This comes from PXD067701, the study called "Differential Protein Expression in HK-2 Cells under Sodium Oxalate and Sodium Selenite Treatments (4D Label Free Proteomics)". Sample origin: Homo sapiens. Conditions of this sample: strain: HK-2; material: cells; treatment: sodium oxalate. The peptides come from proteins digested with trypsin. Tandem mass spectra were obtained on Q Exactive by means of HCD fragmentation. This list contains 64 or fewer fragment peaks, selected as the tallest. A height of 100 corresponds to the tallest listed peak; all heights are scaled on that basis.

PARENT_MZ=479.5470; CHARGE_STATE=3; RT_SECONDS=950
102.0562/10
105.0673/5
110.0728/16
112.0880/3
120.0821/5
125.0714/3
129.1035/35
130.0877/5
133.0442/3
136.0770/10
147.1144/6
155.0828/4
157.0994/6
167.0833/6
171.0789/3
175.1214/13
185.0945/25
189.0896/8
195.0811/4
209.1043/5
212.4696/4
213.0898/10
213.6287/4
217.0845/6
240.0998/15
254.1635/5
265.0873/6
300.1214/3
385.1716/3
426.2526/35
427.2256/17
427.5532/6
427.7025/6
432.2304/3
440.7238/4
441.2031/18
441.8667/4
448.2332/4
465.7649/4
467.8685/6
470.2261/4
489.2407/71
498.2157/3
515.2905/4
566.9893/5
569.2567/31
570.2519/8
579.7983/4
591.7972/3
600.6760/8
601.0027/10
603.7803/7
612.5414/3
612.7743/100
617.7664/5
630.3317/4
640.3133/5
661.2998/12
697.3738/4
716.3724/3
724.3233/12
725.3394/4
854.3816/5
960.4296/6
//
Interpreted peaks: 175.12 y1, 498.22 y3, 724.32 y5, 489.24 y7^2, 569.26 y8^2, 612.77 y9^2, 661.30 y10^2, 441.20 y10^3, 213.09 b2, 300.12 b3, 195.08 b2-18, 185.09 a2, 254.16 internal-PR, 102.06 imm E, 112.09 imm R-17, 133.04 imm C(cam), 136.08 imm Y
Best match: DPSC(cam)PRPEC(cam)YR (confidence 0.99)
Chemical formula: C58H89N19O20S2
Mass error: +15.2 ppm
Explained intensity: 51%
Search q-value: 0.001
Neutral mass: 1435.619 Da
Termini: one end was not made by the enzyme
Residues whose order the peaks leave open: P5-R6, P7-E8, C9-Y10